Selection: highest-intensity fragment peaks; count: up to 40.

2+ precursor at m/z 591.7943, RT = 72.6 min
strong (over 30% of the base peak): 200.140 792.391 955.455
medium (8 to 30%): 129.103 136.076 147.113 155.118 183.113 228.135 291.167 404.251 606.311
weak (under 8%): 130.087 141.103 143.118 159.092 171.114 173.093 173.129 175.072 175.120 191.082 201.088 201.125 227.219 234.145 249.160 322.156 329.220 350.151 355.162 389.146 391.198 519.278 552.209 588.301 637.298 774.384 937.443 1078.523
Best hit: NIYWSDLGSK, confident, 99%
Mods: none
Chemical formula: C54H79N13O17
Calculated monoisotopic mass: 1181.5717 Da
Intensity explained: 83%
Backbone bonds with an ion: 8 of 9
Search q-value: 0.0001
Taxon: Danio rerio
Observed mass: 1181.574 Da
Explained peaks:
- 129.103: y1-H2O
- 130.087: y1-NH3
- 136.076: imm(Y)
- 143.118: int(LG-CO)
- 147.113: y1
- 159.092: imm(W)
- 171.114: int(LG)
- 200.140: a2
- 228.135: b2
- 234.145: y2
- 291.167: y3
- 322.156: int(YW-CO)
- 350.151: int(YW)
- 389.146: int(WSD)
- 391.198: b3
- 404.251: y4
- 519.278: y5
- 552.209: int(YWSD)
- 588.301: y6-H2O
- 606.311: y6
- 774.384: y7-H2O
- 792.391: y7
- 937.443: y8-H2O
- 955.455: y8

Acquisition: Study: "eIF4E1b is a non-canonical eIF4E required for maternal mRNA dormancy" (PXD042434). Sample origin: Danio rerio. enzyme=trypsin. Precursor fragmentation: HCD.